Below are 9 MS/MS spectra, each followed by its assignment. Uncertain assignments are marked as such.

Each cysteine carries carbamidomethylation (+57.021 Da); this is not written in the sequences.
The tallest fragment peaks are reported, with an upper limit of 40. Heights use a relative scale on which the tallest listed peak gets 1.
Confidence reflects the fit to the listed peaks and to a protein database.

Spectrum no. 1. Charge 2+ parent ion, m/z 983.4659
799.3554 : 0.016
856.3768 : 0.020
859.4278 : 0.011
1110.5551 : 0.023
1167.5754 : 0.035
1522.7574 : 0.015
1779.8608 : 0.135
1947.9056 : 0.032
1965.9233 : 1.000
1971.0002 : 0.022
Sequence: GEP(+15.99)GSVGAQGPPGPSGEEGKR (confidence 40%)
Interpreted peaks: 1965.9233 [precursor]; 1779.8608 [y19]; 1167.5754 [y12]; 1110.5551 [y11]; 856.3768 [b10]; 799.3554 [b9]; 1522.7574 [y16]; 859.4278 [y8]

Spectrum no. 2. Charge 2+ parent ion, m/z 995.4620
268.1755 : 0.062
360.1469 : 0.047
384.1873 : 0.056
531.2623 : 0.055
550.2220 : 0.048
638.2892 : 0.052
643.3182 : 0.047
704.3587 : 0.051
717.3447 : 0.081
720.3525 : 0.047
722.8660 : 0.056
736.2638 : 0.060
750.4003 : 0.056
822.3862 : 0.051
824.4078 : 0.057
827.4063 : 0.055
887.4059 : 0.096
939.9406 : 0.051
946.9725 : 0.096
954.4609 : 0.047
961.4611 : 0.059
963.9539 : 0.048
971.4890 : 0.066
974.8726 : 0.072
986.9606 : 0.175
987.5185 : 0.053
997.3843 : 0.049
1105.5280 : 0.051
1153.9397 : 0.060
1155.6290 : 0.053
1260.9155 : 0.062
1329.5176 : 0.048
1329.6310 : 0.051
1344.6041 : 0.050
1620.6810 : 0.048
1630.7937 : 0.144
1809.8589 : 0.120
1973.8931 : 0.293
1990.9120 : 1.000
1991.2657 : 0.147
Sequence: TEEPFIEKEPEPELESS (confidence 65%)
Interpreted peaks: 986.9606 [precursor-NH3^2]; 1630.7937 [y14]; 887.4059 [y8]; 717.3447 [b6]; 1329.6310 [b11]; 360.1469 [b3]

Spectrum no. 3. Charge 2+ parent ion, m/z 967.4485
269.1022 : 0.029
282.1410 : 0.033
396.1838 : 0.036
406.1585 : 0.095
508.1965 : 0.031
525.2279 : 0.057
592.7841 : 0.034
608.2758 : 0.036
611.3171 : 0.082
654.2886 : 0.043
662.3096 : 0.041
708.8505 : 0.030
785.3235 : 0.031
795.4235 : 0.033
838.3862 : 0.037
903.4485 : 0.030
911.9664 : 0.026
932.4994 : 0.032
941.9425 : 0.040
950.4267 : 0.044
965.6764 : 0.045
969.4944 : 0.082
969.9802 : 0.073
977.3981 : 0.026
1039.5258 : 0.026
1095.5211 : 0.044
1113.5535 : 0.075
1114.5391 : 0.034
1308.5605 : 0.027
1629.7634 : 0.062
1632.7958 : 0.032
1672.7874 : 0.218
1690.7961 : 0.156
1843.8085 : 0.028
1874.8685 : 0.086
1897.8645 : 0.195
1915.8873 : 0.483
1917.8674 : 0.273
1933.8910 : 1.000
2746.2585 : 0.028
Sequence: ENP(+15.99)TTFM(+15.99)GHYLHEVAR (confidence 20%); ENPTTFM(+15.99)GH(+15.99)YLHEVAR (confidence 15%)
Interpreted peaks for the first candidate: 1933.8910 [precursor]; 1672.7874 [y14-H2O]; 1690.7961 [y14]; 611.3171 [y5]

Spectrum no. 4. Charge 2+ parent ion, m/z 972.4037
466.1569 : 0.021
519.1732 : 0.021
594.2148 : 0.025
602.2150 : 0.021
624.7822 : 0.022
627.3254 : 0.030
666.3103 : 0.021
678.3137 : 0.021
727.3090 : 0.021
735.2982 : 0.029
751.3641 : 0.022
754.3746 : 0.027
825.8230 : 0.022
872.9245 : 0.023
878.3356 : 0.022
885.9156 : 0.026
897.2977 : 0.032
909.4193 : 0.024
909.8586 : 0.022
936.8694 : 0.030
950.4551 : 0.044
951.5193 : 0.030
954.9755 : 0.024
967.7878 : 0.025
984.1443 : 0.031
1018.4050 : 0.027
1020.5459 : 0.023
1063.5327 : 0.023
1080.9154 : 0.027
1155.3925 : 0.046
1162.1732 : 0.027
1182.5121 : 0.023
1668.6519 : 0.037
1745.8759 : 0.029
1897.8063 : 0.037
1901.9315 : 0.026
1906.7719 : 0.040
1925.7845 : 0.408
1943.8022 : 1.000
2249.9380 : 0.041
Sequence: EAINQGMDEELERDEK with a calcium ion in place of two protons (+37.947 Da) (unlocalised) (confidence 40%)
Interpreted peaks: 1155.3925 [b10]; 1668.6519 [b14]; 897.2977 [b8]; 594.2148 [b5]; 825.8230 [b14-H2O^2]; 466.1569 [b4]

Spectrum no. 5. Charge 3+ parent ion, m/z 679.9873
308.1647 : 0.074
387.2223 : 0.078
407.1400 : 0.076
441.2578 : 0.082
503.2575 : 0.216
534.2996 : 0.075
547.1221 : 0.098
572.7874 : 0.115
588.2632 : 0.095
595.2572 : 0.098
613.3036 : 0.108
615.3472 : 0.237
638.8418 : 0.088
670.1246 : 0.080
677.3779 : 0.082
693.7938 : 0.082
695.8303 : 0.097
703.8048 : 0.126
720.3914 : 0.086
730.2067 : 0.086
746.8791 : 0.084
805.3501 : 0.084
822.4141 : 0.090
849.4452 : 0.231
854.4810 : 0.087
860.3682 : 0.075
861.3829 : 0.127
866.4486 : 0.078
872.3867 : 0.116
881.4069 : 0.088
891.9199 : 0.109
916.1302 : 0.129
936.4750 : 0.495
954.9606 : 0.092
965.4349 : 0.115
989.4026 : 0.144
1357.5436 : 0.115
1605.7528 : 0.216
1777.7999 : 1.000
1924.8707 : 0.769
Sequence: LFGDSCSVTLSSFLTPER and a sodium ion in place of a proton (+21.982 Da), position not fixed by the fragments (confidence 40%)
Interpreted peaks: 1777.7999 [y16]; 1924.8707 [y17]; 936.4750 [y8]; 615.3472 [y5]; 849.4452 [y7]; 989.4026 [b9]

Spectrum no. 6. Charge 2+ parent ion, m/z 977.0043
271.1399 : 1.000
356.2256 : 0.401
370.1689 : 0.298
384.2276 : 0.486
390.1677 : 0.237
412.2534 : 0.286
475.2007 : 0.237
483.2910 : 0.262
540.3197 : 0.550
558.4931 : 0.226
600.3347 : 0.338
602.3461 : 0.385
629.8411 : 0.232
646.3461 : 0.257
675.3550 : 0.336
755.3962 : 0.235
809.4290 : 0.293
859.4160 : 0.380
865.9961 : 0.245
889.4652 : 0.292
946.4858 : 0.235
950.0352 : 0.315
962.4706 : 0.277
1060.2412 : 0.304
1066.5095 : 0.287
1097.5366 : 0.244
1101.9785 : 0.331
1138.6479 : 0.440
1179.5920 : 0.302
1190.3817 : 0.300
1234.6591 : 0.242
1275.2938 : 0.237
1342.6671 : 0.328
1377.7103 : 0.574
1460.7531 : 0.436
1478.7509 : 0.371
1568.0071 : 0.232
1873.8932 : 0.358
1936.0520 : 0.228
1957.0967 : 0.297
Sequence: AQALVQYLEEPLTQVAAS with a sodium ion in place of a proton (+21.982 Da); the site is not settled (confidence 40%)
Interpreted peaks: 271.1399 [b3]; 1377.7103 [b12]; 384.2276 [b4]; 1460.7531 [b13-H2O]; 1478.7509 [b13]; 1342.6671 [y12]; 1179.5920 [y11]; 1066.5095 [y10]; 483.2910 [b5]

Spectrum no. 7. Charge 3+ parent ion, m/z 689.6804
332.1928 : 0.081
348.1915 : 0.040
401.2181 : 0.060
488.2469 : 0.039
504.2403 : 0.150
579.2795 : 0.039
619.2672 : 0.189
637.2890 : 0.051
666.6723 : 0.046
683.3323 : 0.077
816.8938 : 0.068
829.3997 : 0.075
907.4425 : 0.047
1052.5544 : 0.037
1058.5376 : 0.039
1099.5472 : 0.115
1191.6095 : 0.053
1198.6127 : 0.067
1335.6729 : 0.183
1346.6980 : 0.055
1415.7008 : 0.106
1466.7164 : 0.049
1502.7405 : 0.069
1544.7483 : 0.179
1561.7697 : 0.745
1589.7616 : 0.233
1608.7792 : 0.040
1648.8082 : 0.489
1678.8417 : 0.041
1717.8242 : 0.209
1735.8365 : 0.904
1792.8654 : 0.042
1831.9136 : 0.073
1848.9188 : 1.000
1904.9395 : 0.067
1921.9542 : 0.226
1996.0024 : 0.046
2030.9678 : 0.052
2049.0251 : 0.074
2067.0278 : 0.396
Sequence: unidentified

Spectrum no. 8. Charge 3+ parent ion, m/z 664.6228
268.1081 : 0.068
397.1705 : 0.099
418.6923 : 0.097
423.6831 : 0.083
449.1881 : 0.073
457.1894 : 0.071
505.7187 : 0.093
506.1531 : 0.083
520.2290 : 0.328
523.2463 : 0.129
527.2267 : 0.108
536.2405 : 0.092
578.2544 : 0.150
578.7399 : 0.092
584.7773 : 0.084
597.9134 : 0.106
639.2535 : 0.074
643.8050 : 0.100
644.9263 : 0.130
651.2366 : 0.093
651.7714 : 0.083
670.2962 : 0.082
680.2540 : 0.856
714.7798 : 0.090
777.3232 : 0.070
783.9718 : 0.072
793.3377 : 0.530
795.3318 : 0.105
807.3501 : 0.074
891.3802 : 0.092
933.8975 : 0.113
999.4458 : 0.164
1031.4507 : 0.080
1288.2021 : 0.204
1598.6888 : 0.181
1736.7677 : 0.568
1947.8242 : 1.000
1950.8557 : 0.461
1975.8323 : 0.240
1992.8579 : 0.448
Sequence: (+26.02)-TEHRPCTYQLCACNR (confidence 65%)
Interpreted peaks: 680.2540 [y5]; 793.3377 [y6]; 520.2290 [y4]; 1598.6888 [y12]; 527.2267 [b8-H2O^2]; 397.1705 [y6^2]; 891.3802 [b7-NH3]; 536.2405 [b8^2]; 807.3501 [b6]; 449.1881 [y3]

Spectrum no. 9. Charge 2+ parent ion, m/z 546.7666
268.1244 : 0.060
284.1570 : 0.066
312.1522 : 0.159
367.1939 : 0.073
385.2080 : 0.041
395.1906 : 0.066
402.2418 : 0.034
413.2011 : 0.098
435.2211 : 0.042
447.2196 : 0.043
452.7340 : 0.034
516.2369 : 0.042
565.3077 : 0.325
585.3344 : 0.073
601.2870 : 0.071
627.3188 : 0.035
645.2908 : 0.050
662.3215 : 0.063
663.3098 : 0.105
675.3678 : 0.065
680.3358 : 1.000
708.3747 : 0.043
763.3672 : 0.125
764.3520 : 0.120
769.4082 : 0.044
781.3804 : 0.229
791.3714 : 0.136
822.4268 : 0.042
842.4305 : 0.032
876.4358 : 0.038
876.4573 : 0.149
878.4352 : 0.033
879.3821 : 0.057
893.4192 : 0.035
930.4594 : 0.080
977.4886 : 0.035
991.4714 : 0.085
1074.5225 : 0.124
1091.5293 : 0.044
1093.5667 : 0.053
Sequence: TDLT(-18.01)DYLNR (confidence 50%); TD(-18.01)LTDYLNR (confidence 20%); T(-18.01)DLTDYLNR (confidence 5%)
Interpreted peaks for the first candidate: 680.3358 [y5]; 565.3077 [y4]; 312.1522 [b3-H2O]; 876.4573 [y7]; 763.3672 [y6]; 663.3098 [y5-NH3]; 413.2011 [b4]; 991.4714 [y8]; 395.1906 [b4-H2O]; 662.3215 [y5-H2O]; 385.2080 [a4]; 402.2418 [y3]

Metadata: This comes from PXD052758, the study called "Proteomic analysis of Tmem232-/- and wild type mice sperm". Organism(s): Mus musculus. Sperm lysed in 8 M urea with protease inhibitors, sonicated, BCA-quantified, trypsin-digested, TMT-labelled; UPLC coupled to timsTOF Pro; MaxQuant search against UniProt mouse. Enzyme: trypsin. These spectra were measured on timsTOF Pro. Fragments with a clear isotope pattern were recalculated as singly charged ions.